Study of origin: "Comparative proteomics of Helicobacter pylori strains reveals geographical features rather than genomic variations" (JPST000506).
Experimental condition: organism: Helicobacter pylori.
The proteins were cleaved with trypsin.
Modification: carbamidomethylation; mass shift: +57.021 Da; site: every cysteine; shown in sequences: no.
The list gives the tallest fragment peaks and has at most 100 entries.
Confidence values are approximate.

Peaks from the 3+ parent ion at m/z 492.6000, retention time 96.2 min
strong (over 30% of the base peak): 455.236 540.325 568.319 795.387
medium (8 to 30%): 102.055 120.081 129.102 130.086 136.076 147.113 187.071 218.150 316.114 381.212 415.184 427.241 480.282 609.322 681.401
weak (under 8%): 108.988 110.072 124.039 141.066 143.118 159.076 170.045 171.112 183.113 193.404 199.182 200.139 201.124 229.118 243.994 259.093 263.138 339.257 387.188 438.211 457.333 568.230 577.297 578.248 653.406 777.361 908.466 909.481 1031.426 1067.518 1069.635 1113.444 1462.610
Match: RPSNIIGEEVYAK - 99%
Modifications: none | Calculated mass: 1474.7780 Da | Mass error: +0.1 ppm | Intensity explained: 92% | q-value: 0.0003 | Observed mass: 1474.778 Da | Order taken from the database: R1-N4, G7-E8
Ions assigned: 102.055 (immonium E), 129.102 (y1-H2O), 130.086 (y1-NH3), 136.076 (immonium Y), 143.118 (internal-IG-CO), 147.113 (y1), 159.076 (internal-GE-CO), 171.112 (internal-IG), 187.071 (internal-GE), 200.139 (y2-H2O), 201.124 (y2-NH3), 218.150 (y2), 229.118 (internal-EV), 259.093 (internal-EE), 263.138 (internal-VY), 316.114 (internal-GEE), 381.212 (y3), 415.184 (internal-GEEV), 427.241 (a4), 438.211 (b4-NH3), 455.236 (b4), 480.282 (y4), 540.325 (a5), 568.319 (b5), 609.322 (y5), 653.406 (a6), 681.401 (b6), 795.387 (y7), 908.466 (y8)